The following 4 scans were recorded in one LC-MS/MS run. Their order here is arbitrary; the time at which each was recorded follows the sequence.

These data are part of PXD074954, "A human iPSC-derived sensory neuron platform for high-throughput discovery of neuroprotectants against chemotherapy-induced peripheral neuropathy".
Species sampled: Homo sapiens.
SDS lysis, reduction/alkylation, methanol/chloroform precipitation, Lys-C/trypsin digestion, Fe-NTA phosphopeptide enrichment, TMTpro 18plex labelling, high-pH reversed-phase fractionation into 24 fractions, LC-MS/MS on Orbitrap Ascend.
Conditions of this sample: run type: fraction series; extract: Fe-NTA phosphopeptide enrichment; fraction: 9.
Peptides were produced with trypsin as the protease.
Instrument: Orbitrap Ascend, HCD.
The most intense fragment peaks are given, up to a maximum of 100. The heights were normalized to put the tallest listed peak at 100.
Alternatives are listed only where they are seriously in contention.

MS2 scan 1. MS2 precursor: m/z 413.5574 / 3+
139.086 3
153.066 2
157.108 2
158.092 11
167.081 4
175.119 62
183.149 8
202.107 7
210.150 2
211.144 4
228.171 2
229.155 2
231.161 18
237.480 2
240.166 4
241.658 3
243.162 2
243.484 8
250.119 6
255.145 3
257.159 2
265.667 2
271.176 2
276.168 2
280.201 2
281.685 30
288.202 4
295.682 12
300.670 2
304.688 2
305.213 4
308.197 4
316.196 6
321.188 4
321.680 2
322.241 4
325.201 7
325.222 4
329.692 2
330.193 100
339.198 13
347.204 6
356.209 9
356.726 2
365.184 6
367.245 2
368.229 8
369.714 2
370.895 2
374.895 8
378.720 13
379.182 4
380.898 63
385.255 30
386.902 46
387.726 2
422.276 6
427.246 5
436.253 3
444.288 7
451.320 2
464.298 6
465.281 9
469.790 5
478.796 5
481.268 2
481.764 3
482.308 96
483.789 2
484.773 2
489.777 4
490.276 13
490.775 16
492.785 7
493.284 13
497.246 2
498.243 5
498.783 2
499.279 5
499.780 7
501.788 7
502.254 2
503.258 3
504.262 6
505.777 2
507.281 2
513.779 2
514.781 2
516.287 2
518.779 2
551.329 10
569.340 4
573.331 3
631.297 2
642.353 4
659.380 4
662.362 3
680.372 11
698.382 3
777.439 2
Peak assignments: 157.108 y1-18, 158.092 y1-17, 175.119 y1, 183.149 internal PI-28, 211.144 internal PI, 231.161 b1^2, 241.658 y4^2, 271.176 y2-17, 276.168 y5-98^2, 288.202 y2, 295.682 b2^2, 305.213 whole tag, 308.197 internal PPI, 330.193 b3-98^2, 367.245 y3-18, 368.229 y3-17, 378.720 b4-98^2, 379.182 b3^2, 380.898 p-98^3, 385.255 y3, 427.246 b5-98^2, 464.298 y4-18, 465.281 y4-17, 482.308 y4, 483.789 b6-98^2, 551.329 y5-98, 573.331 b2-17, 631.297 y5-18, 659.380 b3-98, 680.372 y6-98
Possible peptides: {"[TMTpro]-RES[Phospho]PPIR": "99%"}
tR = 50.3 min

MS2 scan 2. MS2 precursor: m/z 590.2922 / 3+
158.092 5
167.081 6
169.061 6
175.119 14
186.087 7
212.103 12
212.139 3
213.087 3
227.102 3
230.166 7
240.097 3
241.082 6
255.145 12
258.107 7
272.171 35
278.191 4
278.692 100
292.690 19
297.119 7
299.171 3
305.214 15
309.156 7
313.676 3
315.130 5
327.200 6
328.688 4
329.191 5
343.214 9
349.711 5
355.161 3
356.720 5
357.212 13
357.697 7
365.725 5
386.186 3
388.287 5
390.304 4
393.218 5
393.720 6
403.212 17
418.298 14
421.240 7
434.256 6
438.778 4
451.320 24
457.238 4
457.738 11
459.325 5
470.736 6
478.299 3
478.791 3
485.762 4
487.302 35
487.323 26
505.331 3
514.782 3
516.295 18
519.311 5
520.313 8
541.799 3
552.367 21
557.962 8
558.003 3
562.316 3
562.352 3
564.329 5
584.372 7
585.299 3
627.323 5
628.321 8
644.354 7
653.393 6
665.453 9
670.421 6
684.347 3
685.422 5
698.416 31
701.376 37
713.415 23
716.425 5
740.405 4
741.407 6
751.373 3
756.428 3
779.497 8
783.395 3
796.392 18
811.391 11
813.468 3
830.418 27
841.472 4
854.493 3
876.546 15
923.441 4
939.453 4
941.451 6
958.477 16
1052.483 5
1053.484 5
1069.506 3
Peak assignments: 158.092 y1-17, 175.119 y1, 255.145 y2-17, 272.171 y2, 297.119 internal QEG-18, 299.171 internal GQL, 305.214 whole tag, 315.130 internal QEG, 355.161 internal PEQ, 386.186 y3-17, 390.304 a1, 403.212 y3, 418.298 b1, 470.736 y8-18^2, 487.323 b2-98, 516.295 y4, 584.372 b3-98, 585.299 b2, 627.323 y5-17, 644.354 y5, 684.347 y6-17, 701.376 y6, 713.415 b4-98, 783.395 a4, 811.391 b4, 830.418 y7, 841.472 b5-98, 939.453 b5, 941.451 y8-17, 958.477 y8, 1069.506 y9-18
Possible peptides: {"[TMTpro]-LS[Phospho]PEQEGQLMPR": "99%"}
tR = 51.2 min

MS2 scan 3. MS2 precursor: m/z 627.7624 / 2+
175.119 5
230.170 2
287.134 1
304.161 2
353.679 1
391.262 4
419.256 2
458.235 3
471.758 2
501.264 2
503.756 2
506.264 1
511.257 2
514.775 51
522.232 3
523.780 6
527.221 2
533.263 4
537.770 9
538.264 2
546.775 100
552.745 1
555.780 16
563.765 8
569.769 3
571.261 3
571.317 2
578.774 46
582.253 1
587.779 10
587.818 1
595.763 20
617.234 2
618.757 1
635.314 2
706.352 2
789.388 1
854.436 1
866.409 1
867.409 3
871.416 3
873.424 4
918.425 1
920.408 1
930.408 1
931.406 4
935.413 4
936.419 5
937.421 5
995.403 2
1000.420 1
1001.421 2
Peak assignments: 175.119 y1, 287.134 y2-17, 304.161 y2, 391.262 a1, 419.256 b1, 458.235 y4-64, 522.232 y4, 578.774 p-98^2, 595.763 p-64^2, 618.757 p-18^2, 635.314 b3-98, 706.352 b4-98
Possible peptides: {"[TMTpro]-NM[Oxidation]S[Phospho]AM[Oxidation]ER": "99%"}
tR = 18.5 min

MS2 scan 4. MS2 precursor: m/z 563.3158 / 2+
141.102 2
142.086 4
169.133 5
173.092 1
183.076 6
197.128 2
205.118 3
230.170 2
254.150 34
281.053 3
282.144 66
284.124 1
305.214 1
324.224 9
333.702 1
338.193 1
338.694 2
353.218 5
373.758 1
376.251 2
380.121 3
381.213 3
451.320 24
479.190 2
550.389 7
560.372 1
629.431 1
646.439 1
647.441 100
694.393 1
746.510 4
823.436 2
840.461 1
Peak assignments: 169.133 internal VP-28, 183.076 b2-98, 197.128 internal VP, 281.053 b2, 282.144 b3-98, 305.214 whole tag, 373.758 y4^2, 380.121 b3, 381.213 b4-98, 451.320 y1, 479.190 b4, 550.389 y2, 629.431 y3-18, 647.441 y3, 746.510 y4
Possible peptides: {"[Acetyl]-AS[Phospho]VVPVK[TMTpro]": "99%"}
tR = 46.6 min